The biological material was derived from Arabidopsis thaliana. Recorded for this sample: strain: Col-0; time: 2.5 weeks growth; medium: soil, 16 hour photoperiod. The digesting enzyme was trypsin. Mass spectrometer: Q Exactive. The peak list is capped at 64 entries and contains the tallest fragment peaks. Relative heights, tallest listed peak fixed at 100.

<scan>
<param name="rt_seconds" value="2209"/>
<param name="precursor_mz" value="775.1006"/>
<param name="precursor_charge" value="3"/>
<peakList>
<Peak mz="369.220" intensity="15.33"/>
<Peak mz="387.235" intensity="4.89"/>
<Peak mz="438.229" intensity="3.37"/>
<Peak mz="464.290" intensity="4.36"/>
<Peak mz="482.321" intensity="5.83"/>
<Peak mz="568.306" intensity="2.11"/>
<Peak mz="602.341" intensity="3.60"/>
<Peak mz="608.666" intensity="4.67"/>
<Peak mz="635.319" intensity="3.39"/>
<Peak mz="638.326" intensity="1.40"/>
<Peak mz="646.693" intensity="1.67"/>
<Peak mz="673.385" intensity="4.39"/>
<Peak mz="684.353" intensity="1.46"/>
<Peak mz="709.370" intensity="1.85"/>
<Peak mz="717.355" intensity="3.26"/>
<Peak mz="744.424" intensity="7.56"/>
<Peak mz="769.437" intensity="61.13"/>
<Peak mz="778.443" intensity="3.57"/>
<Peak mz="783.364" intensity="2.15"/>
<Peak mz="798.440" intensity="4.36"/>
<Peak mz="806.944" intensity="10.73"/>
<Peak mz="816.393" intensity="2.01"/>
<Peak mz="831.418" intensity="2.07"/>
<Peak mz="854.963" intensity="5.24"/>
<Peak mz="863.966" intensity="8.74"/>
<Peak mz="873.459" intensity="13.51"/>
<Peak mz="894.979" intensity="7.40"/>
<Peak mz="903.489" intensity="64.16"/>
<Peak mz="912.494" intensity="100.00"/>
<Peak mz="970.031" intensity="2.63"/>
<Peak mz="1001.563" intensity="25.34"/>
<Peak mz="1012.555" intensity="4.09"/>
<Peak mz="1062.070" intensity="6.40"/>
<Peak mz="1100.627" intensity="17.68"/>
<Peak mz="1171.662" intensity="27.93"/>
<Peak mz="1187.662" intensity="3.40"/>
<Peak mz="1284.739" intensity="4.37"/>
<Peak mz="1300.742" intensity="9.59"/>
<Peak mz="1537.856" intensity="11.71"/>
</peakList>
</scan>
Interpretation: TVVSIPNGP(ox)SALAVKEAAWGLAR [70%] / something else [30%]
Neutral mass: 2322.280 Da
Peak assignments:
- y5, 602.341
- y6, 673.385
- y7, 744.424
- y8, 873.459
- y9, 1001.563
- y10, 1100.627
- y11, 1171.662
- y12, 1284.739
- y15++, 778.443
- y16++, 806.944
- y17++, 863.966
- y18++, 912.494
- y20++, 1012.555
- y21++, 1062.070
- y15-H2O, 1537.856
- y16-NH3++, 798.440
- y17-H2O++, 854.963
- y18-H2O++, 903.489
- b4-H2O, 369.220
- precursor-NH3+++, 769.437